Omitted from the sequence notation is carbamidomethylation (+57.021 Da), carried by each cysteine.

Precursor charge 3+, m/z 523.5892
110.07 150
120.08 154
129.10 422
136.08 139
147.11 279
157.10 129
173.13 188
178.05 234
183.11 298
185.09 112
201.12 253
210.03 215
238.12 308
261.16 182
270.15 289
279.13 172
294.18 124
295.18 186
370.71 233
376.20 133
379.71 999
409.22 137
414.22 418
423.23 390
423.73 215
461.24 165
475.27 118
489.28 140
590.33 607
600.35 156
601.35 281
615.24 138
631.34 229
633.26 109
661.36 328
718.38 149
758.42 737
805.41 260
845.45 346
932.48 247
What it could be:
1. TM(ox)AETTISSGLAENK	90%
Theoretical neutral mass: 1567.7400 Da; Protein match: Ribosomal RNA-processing protein 12 (RRP12, Q12754); Location: 293-307; Organism: Saccharomyces cerevisiae; Neutral mass: 1567.746 Da; Order not shown by the fragments: T1-I7, G10-L11, A12-E13
Fragment assignments: 129.10 y1-H2O | 147.11 y1 | 185.09 b2-CH4SO | 261.16 y2 | 461.24 y4 | 631.34 y6 | 633.26 b6-H2O | 718.38 y7 | 805.41 y8
Probable co-eluting peptide: LSSPATLNSR/2 at m/z 523.29, with 201.12 b2 | 376.20 y3 | 489.28 y4 | 590.33 y5 | 661.36 y6 | 758.42 y7 | 845.45 y8 | 932.48 y9

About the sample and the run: The sample was taken from Saccharomyces cerevisiae. The sample: treatment: anti-FLAG pull-down (bait Xrn1-FLAG); extract: SDS-PAGE in-gel tryptic digest. The proteins were cleaved with trypsin. Acquired on Q Exactive with HCD.